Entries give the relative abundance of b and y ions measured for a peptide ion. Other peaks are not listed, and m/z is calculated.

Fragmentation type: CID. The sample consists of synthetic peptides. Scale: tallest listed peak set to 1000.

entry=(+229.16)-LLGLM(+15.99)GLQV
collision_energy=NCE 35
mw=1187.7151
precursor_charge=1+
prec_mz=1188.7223
m/z (Th) | rel_int | Annotation
343.254 | 30 | b1
456.338 | 170 | b2
513.360 | 200 | b3
563.286 | 10 | y5
626.444 | 400 | b4
733.391 | 20 | y7
773.479 | 280 | b5
830.501 | 190 | b6
846.475 | 100 | y8
943.585 | 750 | b7
1071.643 | 1000 | b8
//

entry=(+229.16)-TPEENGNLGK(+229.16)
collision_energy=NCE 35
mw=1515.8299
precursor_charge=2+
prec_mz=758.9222
m/z (Th) | rel_int | Annotation
331.218 | 377 | b1
376.276 | 234 | y1
416.248 | 26 | y6(2+)
428.271 | 26 | b2
433.297 | 221 | y2
545.291 | 26 | y8(2+)
546.381 | 91 | y3
557.313 | 91 | b3
593.817 | 247 | y9(2+)
660.424 | 117 | y4
686.356 | 195 | b4
717.446 | 234 | y5
800.399 | 26 | b5
831.489 | 195 | y6
857.420 | 52 | b6
960.531 | 208 | y7
971.463 | 65 | b7
1084.547 | 143 | b8
1089.574 | 78 | y8
1141.569 | 91 | b9
1186.627 | 1000 | y9
//

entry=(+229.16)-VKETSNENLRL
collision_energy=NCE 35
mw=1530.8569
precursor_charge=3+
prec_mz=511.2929
m/z (Th) | rel_int | Annotation
201.147 | 13 | y3(2+)
229.170 | 79 | b2(2+)
288.203 | 224 | y2
293.692 | 92 | b3(2+)
322.690 | 66 | y5(2+)
329.239 | 26 | b1
344.216 | 276 | b4(2+)
379.711 | 211 | y6(2+)
387.732 | 342 | b5(2+)
401.287 | 197 | y3
423.227 | 171 | y7(2+)
444.753 | 132 | b6(2+)
457.334 | 487 | b2
473.751 | 1000 | y8(2+)
515.330 | 145 | y4
538.273 | 79 | y9(2+)
566.296 | 92 | b8(2+)
586.376 | 369 | b3
622.838 | 171 | b9(2+)
644.373 | 329 | y5
687.424 | 316 | b4
700.888 | 211 | b10(2+)
758.416 | 382 | y6
774.456 | 105 | b5
845.448 | 342 | y7
946.495 | 39 | y8
//

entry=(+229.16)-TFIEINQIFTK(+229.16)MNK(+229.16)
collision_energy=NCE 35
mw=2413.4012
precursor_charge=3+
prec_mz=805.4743
m/z (Th) | rel_int | Annotation
331.218 | 170 | b1
376.276 | 234 | y1
478.286 | 362 | b2
489.812 | 106 | y4(2+)
490.319 | 298 | y2
540.336 | 277 | y5(2+)
591.370 | 404 | b3
613.870 | 383 | y6(2+)
621.359 | 511 | y3
670.412 | 277 | y7(2+)
720.413 | 1000 | b4
734.442 | 234 | y8(2+)
791.463 | 255 | y9(2+)
833.497 | 362 | b5
848.005 | 617 | y10(2+)
897.532 | 447 | b11(2+)
912.526 | 638 | y11(2+)
947.540 | 234 | b6
963.052 | 170 | b12(2+)
969.068 | 255 | y12(2+)
978.617 | 255 | y4
1020.074 | 489 | b13(2+)
1042.603 | 660 | y13(2+)
1075.599 | 362 | b7
1079.665 | 340 | y5
1188.683 | 213 | b8
1226.733 | 489 | y6
1335.751 | 85 | b9
1339.817 | 128 | y7
1436.799 | 43 | b10
1467.876 | 21 | y8
1581.919 | 64 | y9
//

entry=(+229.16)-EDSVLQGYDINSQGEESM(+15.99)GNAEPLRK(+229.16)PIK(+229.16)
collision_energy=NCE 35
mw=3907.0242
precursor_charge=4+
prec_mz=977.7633
m/z (Th) | rel_int | Annotation
359.213 | 57 | b1
376.276 | 86 | y1
437.308 | 171 | y7(3+)
472.339 | 29 | y4(2+)
474.240 | 143 | b2
504.001 | 29 | y9(3+)
542.015 | 29 | y10(3+)
561.272 | 200 | b3
586.413 | 86 | y3
610.034 | 29 | y12(3+)
639.045 | 114 | y13(3+)
655.458 | 371 | y7(2+)
660.340 | 628 | b4
682.059 | 114 | y14(3+)
725.073 | 57 | y15(3+)
744.080 | 200 | y16(3+)
755.498 | 143 | y9(2+)
773.424 | 543 | b5
786.767 | 86 | y17(3+)
812.519 | 29 | y10(2+)
815.777 | 371 | y18(3+)
841.030 | 257 | y11(2+)
853.792 | 86 | y19(3+)
891.486 | 428 | y20(3+)
901.483 | 628 | b6
914.548 | 457 | y12(2+)
929.829 | 143 | y21(3+)
943.670 | 229 | y4
958.064 | 1000 | y13(2+)
958.504 | 514 | b7
1022.585 | 200 | y14(2+)
1083.571 | 628 | y25(3+)
1087.106 | 200 | y15(2+)
1108.214 | 114 | b26(3+)
1115.617 | 943 | y16(2+)
1116.594 | 400 | y26(3+)
1121.568 | 286 | b8
1140.564 | 57 | b27(3+)
1145.604 | 229 | y27(3+)
1179.646 | 229 | y17(2+)
1183.947 | 29 | y28(3+)
1223.162 | 600 | y18(2+)
1236.595 | 543 | b9
1280.184 | 686 | y19(2+)
1309.908 | 57 | y7
1336.726 | 143 | y20(2+)
1349.679 | 343 | b10
1394.239 | 86 | y21(2+)
1463.722 | 143 | b11
1475.771 | 29 | y22(2+)
1504.282 | 86 | y23(2+)
1550.754 | 57 | b12
1678.812 | 57 | b13
//

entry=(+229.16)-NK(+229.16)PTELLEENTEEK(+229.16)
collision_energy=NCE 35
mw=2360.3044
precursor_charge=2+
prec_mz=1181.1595
m/z (Th) | rel_int | Annotation
344.213 | 20 | b1
376.276 | 170 | y1
505.318 | 290 | y2
627.895 | 10 | b7(2+)
634.361 | 170 | y3
692.416 | 20 | b8(2+)
701.471 | 670 | b2
735.409 | 200 | y4
756.937 | 60 | b9(2+)
798.524 | 40 | b3
813.959 | 50 | b10(2+)
849.452 | 470 | y5
864.483 | 20 | b11(2+)
899.571 | 80 | b4
929.004 | 90 | b12(2+)
978.494 | 510 | y6
993.525 | 120 | b13(2+)
1009.557 | 260 | y13(2+)
1028.614 | 610 | b5
1107.537 | 350 | y7
1141.698 | 420 | b6
1220.621 | 280 | y8
1254.782 | 310 | b7
1333.705 | 420 | y9
1383.825 | 540 | b8
1462.747 | 70 | y10
1512.867 | 290 | b9
1563.795 | 60 | y11
1626.910 | 180 | b10
1660.848 | 1000 | y12
1727.958 | 80 | b11
1857.001 | 240 | b12
1986.043 | 270 | b13
//

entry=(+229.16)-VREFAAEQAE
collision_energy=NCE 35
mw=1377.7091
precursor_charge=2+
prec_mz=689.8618
m/z (Th) | rel_int | Annotation
219.098 | 20 | y2
329.239 | 50 | b1
347.156 | 20 | y3
416.748 | 30 | b5(2+)
452.266 | 90 | b6(2+)
476.199 | 10 | y4
485.340 | 30 | b2
516.787 | 420 | b7(2+)
525.746 | 70 | y9(2+)
547.236 | 10 | y5
580.817 | 1000 | b8(2+)
614.382 | 50 | b3
616.335 | 910 | b9(2+)
618.273 | 50 | y6
761.451 | 30 | b4
765.341 | 30 | y7
832.488 | 60 | b5
903.525 | 70 | b6
1032.568 | 160 | b7
1050.485 | 30 | y9
1160.626 | 70 | b8
//

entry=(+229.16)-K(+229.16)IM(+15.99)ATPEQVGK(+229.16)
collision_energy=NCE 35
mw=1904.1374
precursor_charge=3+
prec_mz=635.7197
m/z (Th) | rel_int | Annotation
376.276 | 300 | y1
424.277 | 100 | b3(2+)
433.297 | 900 | y2
443.763 | 400 | y6(2+)
459.796 | 200 | b4(2+)
510.320 | 700 | b5(2+)
532.366 | 500 | y3
587.428 | 100 | b1
603.323 | 400 | y9(2+)
623.367 | 1000 | b7(2+)
660.424 | 300 | y4
687.397 | 500 | b8(2+)
736.931 | 500 | b9(2+)
789.467 | 200 | y5
886.520 | 800 | y6
1019.632 | 200 | b5
//

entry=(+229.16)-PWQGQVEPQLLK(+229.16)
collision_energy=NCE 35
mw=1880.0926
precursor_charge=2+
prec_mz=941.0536
m/z (Th) | rel_int | Annotation
376.276 | 220 | y1
489.360 | 150 | y2
513.302 | 110 | b2
602.444 | 100 | y3
641.361 | 210 | b3
698.382 | 90 | b4
730.502 | 30 | y4
826.441 | 360 | b5
827.555 | 1000 | y5
925.509 | 190 | b6
956.598 | 150 | y6
1054.552 | 800 | b7
1055.666 | 470 | y7
1151.605 | 10 | b8
1183.725 | 40 | y8
1240.746 | 240 | y9
1279.663 | 80 | b9
1368.805 | 50 | y10
1392.747 | 100 | b10
1505.831 | 150 | b11
1554.884 | 20 | y11
//

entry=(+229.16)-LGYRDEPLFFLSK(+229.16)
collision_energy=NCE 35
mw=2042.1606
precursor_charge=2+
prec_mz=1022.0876
m/z (Th) | rel_int | Annotation
343.254 | 60 | b1
376.276 | 290 | y1
400.276 | 10 | b2
463.308 | 210 | y2
482.258 | 30 | b6(2+)
492.310 | 10 | y6(2+)
530.785 | 30 | b7(2+)
563.339 | 50 | b3
576.392 | 200 | y3
587.327 | 40 | b8(2+)
605.358 | 30 | y8(2+)
660.861 | 160 | b9(2+)
719.440 | 100 | b4
723.460 | 280 | y4
734.395 | 70 | b10(2+)
740.922 | 30 | y10(2+)
790.937 | 70 | b11(2+)
822.453 | 30 | y11(2+)
834.467 | 1000 | b5
850.964 | 90 | y12(2+)
870.529 | 150 | y5
963.510 | 580 | b6
983.613 | 100 | y6
1060.562 | 20 | b7
1080.666 | 720 | y7
1173.646 | 110 | b8
1209.708 | 600 | y8
1320.715 | 150 | b9
1324.735 | 200 | y9
1467.783 | 130 | b10
1480.836 | 40 | y10
1580.867 | 120 | b11
1667.899 | 130 | b12
1700.921 | 80 | y12
//

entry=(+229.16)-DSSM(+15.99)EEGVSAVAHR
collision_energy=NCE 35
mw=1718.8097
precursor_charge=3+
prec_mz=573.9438
m/z (Th) | rel_int | Annotation
175.119 | 136 | y1
241.645 | 91 | y4(2+)
277.164 | 45 | y5(2+)
312.178 | 136 | y2
320.680 | 273 | y6(2+)
345.197 | 91 | b1
370.214 | 91 | y7(2+)
383.215 | 318 | y3
398.725 | 227 | y8(2+)
432.229 | 45 | b2
463.246 | 364 | y9(2+)
482.283 | 545 | y4
519.261 | 227 | b3
601.285 | 136 | y11(2+)
640.353 | 1000 | y6
644.801 | 136 | y12(2+)
666.297 | 318 | b4
688.317 | 136 | y13(2+)
739.421 | 91 | y7
773.356 | 409 | b13(2+)
795.339 | 273 | b5
796.442 | 318 | y8
924.382 | 227 | b6
925.485 | 91 | y9
981.403 | 318 | b7
1080.472 | 91 | b8
//

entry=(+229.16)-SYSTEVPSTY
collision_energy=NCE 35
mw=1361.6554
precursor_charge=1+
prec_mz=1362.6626
m/z (Th) | rel_int | Annotation
480.266 | 40 | b2
567.298 | 60 | b3
668.345 | 90 | b4
796.372 | 30 | y7
797.388 | 840 | b5
896.456 | 1000 | b6
993.509 | 30 | b7
1080.541 | 50 | b8
1181.589 | 90 | b9
//

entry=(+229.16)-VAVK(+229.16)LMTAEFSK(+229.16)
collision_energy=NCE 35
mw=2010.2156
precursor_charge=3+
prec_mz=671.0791
m/z (Th) | rel_int | Annotation
329.239 | 190 | b1
376.276 | 397 | y1
400.276 | 143 | b2
428.805 | 397 | b4(2+)
456.255 | 16 | y6(2+)
463.308 | 444 | y2
485.347 | 492 | b5(2+)
499.344 | 159 | b3
521.776 | 16 | y7(2+)
550.867 | 968 | b6(2+)
578.318 | 32 | y8(2+)
601.391 | 476 | b7(2+)
610.376 | 571 | y3
636.909 | 254 | b8(2+)
701.431 | 1000 | b9(2+)
739.419 | 349 | y4
756.947 | 159 | y9(2+)
774.965 | 460 | b10(2+)
806.481 | 175 | y10(2+)
810.456 | 413 | y5
818.481 | 238 | b11(2+)
841.999 | 635 | y11(2+)
856.602 | 48 | b4
911.504 | 476 | y6
969.686 | 48 | b5
1042.544 | 206 | y7
1100.727 | 32 | b6
1155.628 | 254 | y8
1201.774 | 16 | b7
1401.854 | 32 | b9
//